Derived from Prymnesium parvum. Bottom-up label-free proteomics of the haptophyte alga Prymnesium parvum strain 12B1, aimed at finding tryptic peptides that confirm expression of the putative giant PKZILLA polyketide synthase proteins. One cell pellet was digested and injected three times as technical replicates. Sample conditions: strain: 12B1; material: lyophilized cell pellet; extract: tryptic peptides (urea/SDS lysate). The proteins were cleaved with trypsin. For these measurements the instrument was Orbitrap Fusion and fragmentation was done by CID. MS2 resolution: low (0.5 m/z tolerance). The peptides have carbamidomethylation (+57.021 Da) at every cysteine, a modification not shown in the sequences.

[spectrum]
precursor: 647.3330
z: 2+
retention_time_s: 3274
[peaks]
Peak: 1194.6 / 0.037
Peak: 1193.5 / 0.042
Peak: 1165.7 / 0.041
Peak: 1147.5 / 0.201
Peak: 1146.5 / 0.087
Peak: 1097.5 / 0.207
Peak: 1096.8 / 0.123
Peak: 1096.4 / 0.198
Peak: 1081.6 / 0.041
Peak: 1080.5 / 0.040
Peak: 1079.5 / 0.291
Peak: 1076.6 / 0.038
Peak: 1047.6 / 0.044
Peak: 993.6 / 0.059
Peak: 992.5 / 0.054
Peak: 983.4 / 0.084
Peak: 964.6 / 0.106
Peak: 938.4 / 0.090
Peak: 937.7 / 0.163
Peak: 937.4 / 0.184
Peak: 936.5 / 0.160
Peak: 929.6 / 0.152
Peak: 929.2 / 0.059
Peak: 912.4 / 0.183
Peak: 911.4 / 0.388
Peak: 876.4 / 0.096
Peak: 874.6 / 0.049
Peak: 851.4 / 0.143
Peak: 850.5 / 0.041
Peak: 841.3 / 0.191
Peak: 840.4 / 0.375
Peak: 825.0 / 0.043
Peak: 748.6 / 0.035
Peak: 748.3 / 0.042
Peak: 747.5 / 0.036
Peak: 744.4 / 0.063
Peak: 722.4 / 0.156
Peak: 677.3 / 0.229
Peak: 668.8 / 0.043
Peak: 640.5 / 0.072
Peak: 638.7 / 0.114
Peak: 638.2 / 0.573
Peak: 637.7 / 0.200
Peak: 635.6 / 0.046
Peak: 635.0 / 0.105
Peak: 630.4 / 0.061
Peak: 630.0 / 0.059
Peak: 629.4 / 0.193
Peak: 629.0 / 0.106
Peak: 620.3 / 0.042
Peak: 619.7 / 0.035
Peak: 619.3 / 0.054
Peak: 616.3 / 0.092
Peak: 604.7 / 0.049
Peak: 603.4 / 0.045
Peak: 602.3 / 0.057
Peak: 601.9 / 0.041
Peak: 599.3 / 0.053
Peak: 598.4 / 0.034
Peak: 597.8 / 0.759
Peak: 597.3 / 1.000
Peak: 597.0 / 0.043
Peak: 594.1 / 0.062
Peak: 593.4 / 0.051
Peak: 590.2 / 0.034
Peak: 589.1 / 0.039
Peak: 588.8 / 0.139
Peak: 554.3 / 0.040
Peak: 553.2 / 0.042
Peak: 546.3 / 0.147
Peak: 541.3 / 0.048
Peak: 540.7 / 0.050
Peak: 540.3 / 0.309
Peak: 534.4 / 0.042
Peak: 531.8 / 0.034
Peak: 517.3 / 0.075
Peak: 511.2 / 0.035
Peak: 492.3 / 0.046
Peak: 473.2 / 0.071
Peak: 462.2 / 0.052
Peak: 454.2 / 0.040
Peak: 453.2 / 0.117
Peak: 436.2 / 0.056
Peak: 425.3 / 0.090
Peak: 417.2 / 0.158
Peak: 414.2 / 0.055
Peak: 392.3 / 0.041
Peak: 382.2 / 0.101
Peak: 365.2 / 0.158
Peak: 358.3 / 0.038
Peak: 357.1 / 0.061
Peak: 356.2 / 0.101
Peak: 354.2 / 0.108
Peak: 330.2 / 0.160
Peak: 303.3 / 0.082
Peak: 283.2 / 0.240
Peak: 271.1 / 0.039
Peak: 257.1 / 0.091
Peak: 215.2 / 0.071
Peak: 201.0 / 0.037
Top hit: TLDLENKDFAK - 0.99
Modifications: none
Monoisotopic mass: 1292.6612 Da
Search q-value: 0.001
Species: Prymnesium parvum
Assignments: 215.2 b2; 330.2 b3; 365.2 y3; 425.3 b4-H2O; 462.2 y4-H2O; 540.3 y9++; 597.3 y10++; 638.2 precursor-H2O++; 722.4 y6; 851.4 y7; 911.4 b8-H2O; 929.6 b8; 964.6 y8; 1076.6 b9; 1079.5 y9; 1080.5 y9 13C; 1147.5 b10